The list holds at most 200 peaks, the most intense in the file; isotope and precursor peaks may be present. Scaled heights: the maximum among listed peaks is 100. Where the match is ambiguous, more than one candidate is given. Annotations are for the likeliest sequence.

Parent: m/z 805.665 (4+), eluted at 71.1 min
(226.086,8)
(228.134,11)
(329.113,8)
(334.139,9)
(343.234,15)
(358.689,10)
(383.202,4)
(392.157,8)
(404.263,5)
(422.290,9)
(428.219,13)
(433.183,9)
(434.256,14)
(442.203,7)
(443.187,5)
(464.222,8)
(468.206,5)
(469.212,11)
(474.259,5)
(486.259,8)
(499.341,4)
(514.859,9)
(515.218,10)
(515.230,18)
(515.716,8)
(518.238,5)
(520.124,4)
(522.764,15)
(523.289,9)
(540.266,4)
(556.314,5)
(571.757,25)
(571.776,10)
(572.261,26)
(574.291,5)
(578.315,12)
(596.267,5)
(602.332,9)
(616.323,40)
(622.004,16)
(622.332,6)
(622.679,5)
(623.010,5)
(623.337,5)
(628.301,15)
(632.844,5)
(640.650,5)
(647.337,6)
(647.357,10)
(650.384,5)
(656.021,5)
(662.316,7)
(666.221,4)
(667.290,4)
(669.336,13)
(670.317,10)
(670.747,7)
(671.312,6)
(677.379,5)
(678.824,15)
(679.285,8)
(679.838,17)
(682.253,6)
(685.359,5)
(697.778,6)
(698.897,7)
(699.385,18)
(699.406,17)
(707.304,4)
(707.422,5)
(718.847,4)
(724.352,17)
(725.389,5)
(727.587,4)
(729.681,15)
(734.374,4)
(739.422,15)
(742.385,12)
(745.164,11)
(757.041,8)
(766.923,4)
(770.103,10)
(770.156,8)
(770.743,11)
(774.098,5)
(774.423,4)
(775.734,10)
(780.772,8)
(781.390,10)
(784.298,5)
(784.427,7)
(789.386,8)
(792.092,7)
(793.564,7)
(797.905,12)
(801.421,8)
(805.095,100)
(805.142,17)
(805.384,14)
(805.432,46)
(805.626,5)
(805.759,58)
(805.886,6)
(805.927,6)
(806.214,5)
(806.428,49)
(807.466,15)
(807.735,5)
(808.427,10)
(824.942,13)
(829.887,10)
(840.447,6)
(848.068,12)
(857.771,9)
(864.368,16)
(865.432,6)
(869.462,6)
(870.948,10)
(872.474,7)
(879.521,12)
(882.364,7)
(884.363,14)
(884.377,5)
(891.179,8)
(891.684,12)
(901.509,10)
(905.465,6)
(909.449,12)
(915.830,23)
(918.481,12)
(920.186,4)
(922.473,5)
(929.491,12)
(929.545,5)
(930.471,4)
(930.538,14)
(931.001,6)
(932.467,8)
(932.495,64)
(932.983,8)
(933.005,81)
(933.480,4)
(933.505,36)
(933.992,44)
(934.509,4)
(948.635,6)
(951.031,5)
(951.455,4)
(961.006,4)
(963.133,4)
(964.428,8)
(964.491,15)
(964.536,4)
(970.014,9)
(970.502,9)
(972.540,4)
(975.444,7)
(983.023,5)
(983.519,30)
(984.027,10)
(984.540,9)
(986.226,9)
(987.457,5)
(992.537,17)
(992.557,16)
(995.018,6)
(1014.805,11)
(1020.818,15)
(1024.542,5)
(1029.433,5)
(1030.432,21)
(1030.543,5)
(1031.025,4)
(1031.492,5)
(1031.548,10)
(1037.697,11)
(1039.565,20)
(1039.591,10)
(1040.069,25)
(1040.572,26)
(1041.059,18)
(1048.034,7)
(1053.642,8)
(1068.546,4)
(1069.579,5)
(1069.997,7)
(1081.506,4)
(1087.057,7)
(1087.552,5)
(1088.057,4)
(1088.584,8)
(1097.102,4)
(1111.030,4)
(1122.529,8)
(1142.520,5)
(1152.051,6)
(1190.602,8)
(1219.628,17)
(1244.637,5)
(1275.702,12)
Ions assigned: y16(2+) at 932.495, y18(2+)+2i at 1040.572, y18(2+)+i at 1040.069, y18(2+) at 1039.565, y16(3+) at 622.004, b7-H2O at 864.368, precursor-NH3(4+) at 801.421, b7 at 882.364, b5 at 682.253, b8 at 1029.433, y18-H2O(2+) at 1030.543, y5 at 650.384, y17(2+) at 983.023, y3-H2O at 404.263, b9 at 1142.520, y12(2+) at 734.374
Top candidate: M[Oxidation]NQYETVFILTPVLSDVQM[Oxidation]KEAVEKFK
Probability: 0.60
Other possibilities: none found
Neutral mass: 3218.631 Da

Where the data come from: Protein digestion was performed with trypsin. Run on timsTOF Pro.